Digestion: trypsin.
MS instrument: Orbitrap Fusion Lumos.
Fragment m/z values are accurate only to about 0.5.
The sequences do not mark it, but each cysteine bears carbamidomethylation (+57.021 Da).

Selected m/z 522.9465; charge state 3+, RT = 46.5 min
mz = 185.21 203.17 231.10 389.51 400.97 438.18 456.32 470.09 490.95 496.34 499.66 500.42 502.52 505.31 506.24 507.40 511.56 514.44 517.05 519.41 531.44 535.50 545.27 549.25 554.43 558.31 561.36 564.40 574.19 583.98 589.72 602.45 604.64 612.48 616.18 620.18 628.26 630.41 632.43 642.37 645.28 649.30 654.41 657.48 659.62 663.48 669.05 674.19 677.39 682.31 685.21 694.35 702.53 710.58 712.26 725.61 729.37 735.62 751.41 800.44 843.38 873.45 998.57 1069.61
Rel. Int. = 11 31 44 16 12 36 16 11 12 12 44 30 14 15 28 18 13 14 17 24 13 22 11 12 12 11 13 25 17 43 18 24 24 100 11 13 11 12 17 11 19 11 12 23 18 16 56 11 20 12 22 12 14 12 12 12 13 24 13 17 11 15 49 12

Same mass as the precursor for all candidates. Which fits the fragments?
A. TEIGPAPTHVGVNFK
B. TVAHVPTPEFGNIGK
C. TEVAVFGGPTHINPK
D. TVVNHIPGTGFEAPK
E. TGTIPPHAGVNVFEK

Candidate A. Matches among the b and y ions: 15 for A, 2 for B, 7 for C, 1 for D and 6 for E.

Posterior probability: 0.99
Fragment annotation:
203.17	a2
231.10	b2
400.97	y7^2
499.66	y9^2
502.52	b10^2
517.05	precursor-H2O^3
535.50	y10^2
564.40	y5
583.98	y11^2
612.48	y12^2
663.48	y6
669.05	y13^2
800.44	y7
998.57	y9
1069.61	y10